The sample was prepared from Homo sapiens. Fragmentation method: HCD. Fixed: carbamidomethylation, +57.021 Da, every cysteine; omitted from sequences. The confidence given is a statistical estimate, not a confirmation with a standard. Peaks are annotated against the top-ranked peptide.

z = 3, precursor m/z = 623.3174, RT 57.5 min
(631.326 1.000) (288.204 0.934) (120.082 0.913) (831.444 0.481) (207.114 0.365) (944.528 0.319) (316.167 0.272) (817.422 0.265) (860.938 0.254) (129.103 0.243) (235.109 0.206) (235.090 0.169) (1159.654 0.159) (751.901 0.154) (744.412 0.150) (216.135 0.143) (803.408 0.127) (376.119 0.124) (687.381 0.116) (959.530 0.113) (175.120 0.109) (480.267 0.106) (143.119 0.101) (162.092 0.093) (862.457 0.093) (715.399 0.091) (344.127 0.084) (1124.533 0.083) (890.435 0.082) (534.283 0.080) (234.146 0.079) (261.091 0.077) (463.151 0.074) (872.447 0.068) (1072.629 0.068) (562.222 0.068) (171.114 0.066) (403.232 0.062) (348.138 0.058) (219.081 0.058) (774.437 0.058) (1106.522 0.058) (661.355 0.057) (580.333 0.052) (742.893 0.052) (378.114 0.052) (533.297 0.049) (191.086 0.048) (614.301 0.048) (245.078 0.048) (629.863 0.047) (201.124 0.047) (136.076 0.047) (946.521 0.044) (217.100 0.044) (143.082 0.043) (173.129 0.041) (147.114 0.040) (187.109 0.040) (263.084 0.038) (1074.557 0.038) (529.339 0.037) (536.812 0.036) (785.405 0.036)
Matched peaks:
mz,ion
120.082,imm(F)
207.114,a2
217.100,b2-H2O
235.109,b2
344.127,PMD internal
348.138,b3-H2O
376.119,MED internal
463.151,SMED internal
536.812,y9²⁺
580.333,y10²⁺
629.863,y11²⁺
687.381,y12²⁺
742.893,y13-H2O²⁺
751.901,y13²⁺
817.422,y14²⁺
860.938,y15²⁺
944.528,y8
1072.629,y9
1159.654,y10
Proposed sequence: FSMEDVSKRLSLPMDI (confidence 98%)
Elemental formula: C81H134N20O26S2 | Matched intensity: 37% | Backbone bonds with an ion: 8 of 15 | Source protein: Cyclin-dependent kinase 18 (CDK18, Q07002) | Neutral mass: 1866.930 Da